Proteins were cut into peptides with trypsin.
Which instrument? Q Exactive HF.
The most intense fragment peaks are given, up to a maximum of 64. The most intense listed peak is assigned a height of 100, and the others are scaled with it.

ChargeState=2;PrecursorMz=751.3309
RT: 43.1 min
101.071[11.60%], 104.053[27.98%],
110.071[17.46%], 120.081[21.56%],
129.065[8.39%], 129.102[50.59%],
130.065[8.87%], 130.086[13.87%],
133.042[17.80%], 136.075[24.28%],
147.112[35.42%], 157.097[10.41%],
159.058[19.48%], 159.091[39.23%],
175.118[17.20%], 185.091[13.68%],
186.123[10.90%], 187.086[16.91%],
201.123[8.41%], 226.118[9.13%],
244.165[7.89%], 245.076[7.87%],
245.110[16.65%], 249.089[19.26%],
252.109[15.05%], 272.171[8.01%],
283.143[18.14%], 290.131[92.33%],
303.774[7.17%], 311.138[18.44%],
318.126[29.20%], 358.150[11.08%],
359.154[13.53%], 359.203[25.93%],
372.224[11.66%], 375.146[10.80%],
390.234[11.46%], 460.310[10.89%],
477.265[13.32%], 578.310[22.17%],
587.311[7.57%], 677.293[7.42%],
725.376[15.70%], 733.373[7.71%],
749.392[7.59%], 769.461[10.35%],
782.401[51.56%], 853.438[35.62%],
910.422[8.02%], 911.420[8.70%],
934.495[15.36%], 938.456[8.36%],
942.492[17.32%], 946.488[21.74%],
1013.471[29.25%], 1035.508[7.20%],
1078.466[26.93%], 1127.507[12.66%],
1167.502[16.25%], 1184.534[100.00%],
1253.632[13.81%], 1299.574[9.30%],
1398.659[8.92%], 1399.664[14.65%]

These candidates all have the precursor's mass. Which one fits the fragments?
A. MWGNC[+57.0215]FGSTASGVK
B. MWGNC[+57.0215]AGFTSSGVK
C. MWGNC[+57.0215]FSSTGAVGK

Candidate B. Matched b and y ions per candidate: 8 for A, 12 for B and 7 for C.

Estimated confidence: 0.99
Fragment annotation:
mz,ion
101.07,internal-AG-CO
104.05,Imm-M
120.08,Imm-F
129.07,internal-AG
129.10,y1-H2O
130.09,y1-NH3
133.04,Imm-C(cam)
147.11,y1
157.10,internal-GV
159.09,Imm-W
290.13,a2
318.13,b2
358.15,internal-WGN
372.22,y4-H2O
375.15,b3
390.23,y4
477.27,y5
578.31,y6
677.29,y13-NH3++
725.38,y7
782.40,y8
853.44,y9
1013.47,y10
1127.51,y11
1167.50,y12-NH3
1184.53,y12